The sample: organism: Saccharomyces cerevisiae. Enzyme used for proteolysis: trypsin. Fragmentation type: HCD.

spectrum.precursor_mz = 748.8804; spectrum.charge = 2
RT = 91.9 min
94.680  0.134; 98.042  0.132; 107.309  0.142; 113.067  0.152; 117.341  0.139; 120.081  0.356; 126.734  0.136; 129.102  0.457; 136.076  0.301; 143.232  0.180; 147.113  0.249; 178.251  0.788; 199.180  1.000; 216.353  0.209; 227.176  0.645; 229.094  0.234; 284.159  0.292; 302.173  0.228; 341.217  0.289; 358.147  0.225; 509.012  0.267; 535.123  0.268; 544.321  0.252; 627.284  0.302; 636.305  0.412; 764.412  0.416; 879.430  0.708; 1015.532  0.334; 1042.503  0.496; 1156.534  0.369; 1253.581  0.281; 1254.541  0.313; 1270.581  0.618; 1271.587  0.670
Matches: {"LLNNYDYGHLFK": "99%"}
PTMs: none; Molecular formula: C71H101N17O19; Calculated monoisotopic mass: 1495.7460 Da; Explained intensity: 66%; Bonds covered: 7 of 11; Neutral mass: 1495.746 Da; Termini: one end was not made by the enzyme
Fragment annotation: y1 at 147.11; y4 at 544.32; y6 at 764.41; y7 at 879.43; y8 at 1042.50; y9 at 1156.53; y10 at 1270.58; b2 at 227.18; b3 at 341.22; y1-H2O at 129.10; y10-NH3 at 1253.58; y10-NH3^2+ at 627.28; a2 at 199.18; internal NN at 229.09; internal YGH at 358.15; imm. F at 120.08; imm. Y at 136.08; y10 M+1 at 1271.59